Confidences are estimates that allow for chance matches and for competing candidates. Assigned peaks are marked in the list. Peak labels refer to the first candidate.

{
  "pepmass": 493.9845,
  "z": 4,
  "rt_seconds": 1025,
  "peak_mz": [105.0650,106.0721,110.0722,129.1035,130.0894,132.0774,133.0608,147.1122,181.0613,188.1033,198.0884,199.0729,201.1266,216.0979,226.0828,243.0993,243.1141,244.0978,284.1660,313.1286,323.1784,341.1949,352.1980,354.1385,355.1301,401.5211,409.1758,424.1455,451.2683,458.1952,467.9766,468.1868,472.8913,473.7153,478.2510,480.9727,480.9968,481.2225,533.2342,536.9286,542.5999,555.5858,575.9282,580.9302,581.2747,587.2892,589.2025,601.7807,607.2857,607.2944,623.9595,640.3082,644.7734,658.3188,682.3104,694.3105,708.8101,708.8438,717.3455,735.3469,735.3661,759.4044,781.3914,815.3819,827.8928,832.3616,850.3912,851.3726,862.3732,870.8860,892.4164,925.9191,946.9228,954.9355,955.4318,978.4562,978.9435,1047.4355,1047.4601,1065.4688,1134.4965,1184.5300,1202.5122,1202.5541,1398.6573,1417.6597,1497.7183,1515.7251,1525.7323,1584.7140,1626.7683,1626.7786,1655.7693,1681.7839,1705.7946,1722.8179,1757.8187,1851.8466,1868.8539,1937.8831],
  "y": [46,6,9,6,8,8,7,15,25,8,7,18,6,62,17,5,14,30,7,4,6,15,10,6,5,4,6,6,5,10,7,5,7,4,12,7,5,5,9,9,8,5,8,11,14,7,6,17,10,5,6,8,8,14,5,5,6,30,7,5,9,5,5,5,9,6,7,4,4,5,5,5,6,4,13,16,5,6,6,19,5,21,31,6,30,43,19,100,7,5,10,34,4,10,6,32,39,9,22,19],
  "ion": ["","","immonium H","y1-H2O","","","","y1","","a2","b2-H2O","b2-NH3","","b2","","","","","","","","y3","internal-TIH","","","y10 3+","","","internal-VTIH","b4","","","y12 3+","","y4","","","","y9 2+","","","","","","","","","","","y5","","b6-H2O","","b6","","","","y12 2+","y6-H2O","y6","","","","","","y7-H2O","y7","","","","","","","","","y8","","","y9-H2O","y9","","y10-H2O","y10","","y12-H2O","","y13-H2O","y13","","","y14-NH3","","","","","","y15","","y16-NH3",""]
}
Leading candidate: SQNQVTIHSQDQEHGHK
Match probability: 0.99
Molecular formula: C80H125N29O30
Error: -2.9 ppm
Explained intensity: 48%
Bond coverage: 13 of 16
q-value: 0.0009

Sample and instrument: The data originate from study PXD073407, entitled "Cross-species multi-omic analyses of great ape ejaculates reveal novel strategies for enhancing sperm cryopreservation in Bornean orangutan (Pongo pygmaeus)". The study covers Pan troglodytes and Pongo pygmaeus. Sample details: material: seminal plasma. The peptides come from proteins digested with trypsin. The experiment used Orbitrap Fusion as its mass spectrometer.